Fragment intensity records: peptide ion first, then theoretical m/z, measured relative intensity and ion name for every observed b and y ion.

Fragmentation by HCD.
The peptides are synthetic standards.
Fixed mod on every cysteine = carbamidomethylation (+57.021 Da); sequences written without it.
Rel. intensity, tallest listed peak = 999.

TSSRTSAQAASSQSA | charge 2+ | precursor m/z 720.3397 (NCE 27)
177.087 161 y2
305.146 187 y3
392.178 140 y4
445.720 155 b9(2+)
481.239 185 b10(2+)
524.755 179 b11(2+)
550.247 259 y6
621.284 226 y7
675.816 999 b14(2+)
691.337 293 b7
819.396 571 b8
890.433 973 b9
961.470 570 b10
1048.502 449 b11
1135.534 391 b12

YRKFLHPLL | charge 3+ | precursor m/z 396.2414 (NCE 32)
132.102 139 y1
224.637 2 b3(2+)
245.186 33 y2
298.171 11 b4(2+)
320.172 28 b2
342.239 27 y3
354.713 4 b5(2+)
423.243 999 b6(2+)
448.267 38 b3
471.769 111 b7(2+)
479.298 3 y4
528.311 25 b8(2+)
595.335 21 b4
708.419 42 b5
845.478 73 b6

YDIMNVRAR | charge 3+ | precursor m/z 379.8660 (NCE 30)
175.119 190 y1
246.156 48 y2
251.166 10 y4(2+)
279.098 77 b2
308.188 40 y5(2+)
373.708 275 y6(2+)
430.250 935 y7(2+)
487.764 999 y8(2+)
615.369 64 y5
746.409 41 y6

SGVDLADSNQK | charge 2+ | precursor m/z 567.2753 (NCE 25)
145.061 65 b2
147.113 39 y1
244.129 308 b3
275.171 26 y2
331.659 1 y6(2+)
359.156 418 b4
388.201 23 y7(2+)
389.214 52 y3
445.714 23 y8(2+)
472.240 257 b5
476.246 176 y4
495.249 121 y9(2+)
523.759 21 y10(2+)
543.277 101 b6
591.273 465 y5
658.304 40 b7
662.310 999 y6
745.336 11 b8
775.394 355 y7
859.379 6 b9
890.421 839 y8
987.438 15 b10
989.490 34 y9
1046.511 11 y10

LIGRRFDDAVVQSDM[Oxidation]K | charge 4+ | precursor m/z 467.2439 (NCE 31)
147.113 109 y1
227.175 9 b2
248.607 7 y4(2+)
294.148 172 y2
312.637 10 y5(2+)
325.179 12 b8(3+)
362.171 16 y6(2+)
381.880 7 b10(3+)
409.175 39 y3
429.751 100 b7(2+)
487.264 646 b8(2+)
496.207 231 y4
522.783 727 b9(2+)
572.317 999 b10(2+)
621.851 264 b11(2+)
624.266 91 y5
685.881 23 b12(2+)
723.334 18 y6

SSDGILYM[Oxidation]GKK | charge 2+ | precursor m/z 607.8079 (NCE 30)
147.113 171 y1
175.071 237 b2
275.208 14 y2
290.098 87 b3
332.229 109 y3
347.120 380 b4
378.210 30 y6(2+)
434.752 12 y7(2+)
460.204 155 b5
463.262 193 y8(2+)
479.265 128 y4
520.776 273 y9(2+)
564.292 179 y10(2+)
573.288 44 b6
642.328 499 y5
736.351 11 b7
755.412 999 y6
868.496 127 y7
925.518 290 y8
1040.544 290 y9
1068.503 63 b10
1127.577 25 y10